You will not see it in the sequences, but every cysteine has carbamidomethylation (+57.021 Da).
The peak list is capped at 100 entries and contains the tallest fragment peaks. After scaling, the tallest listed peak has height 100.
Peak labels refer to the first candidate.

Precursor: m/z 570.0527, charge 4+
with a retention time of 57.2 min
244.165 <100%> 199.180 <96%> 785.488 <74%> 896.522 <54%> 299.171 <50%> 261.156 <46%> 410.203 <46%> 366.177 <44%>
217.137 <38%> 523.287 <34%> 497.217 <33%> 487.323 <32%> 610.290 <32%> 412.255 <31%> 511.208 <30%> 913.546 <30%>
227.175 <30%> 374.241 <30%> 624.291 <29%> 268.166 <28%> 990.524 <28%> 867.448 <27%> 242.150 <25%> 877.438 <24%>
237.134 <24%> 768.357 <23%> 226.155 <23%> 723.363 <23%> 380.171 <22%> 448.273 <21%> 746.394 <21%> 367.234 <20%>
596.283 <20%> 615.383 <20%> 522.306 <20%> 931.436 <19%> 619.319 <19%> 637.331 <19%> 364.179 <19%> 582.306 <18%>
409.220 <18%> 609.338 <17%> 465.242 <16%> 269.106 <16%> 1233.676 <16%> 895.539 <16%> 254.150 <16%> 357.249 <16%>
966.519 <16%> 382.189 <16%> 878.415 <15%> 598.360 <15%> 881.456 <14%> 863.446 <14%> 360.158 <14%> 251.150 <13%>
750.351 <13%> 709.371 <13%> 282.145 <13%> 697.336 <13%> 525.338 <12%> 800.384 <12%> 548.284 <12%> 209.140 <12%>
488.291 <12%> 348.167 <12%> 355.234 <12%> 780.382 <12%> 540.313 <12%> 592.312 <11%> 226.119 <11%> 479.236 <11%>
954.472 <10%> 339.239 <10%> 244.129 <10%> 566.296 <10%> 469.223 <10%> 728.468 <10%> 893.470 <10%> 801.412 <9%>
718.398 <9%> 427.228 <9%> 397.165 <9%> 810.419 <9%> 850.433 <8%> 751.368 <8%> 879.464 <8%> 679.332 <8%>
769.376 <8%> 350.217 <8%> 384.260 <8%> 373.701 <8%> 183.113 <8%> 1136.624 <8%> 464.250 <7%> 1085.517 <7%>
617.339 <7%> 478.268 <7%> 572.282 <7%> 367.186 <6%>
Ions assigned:
244.165,y2
357.249,y3
488.291,y4
867.448,y7
966.519,y8
1136.624,y10
1233.676,y11
617.339,y11^2
360.158,b3
709.371,b6
810.419,b7
881.456,b8
226.155,y2-H2O
339.239,y3-H2O
850.433,y7-NH3
863.446,b8-H2O
217.137,a2
Proposed peptide: LMDIHVTAYPGLVNQHMLPK
Chance of being right: 99%
PTMs: none | Chemical formula: C103H165N27O27S2 | Calculated mass: 2276.1810 Da | Matched intensity: 17% | Bond coverage: 11 of 19 | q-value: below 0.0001 | Protein: Uncharacterized protein (LMXM_36_2550, E9AT32) | Residues: 44-63 | Neutral mass: 2276.182 Da | Order not shown by the fragments: L1-D3, I4-V6, G11-L12, N14-H16, P19-K20

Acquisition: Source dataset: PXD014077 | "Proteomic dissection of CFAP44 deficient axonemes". Derived from Leishmania mexicana MHOM/GT/2001/U1103. The digestion used trypsin. Spectra from Q Exactive, fragmentation method HCD.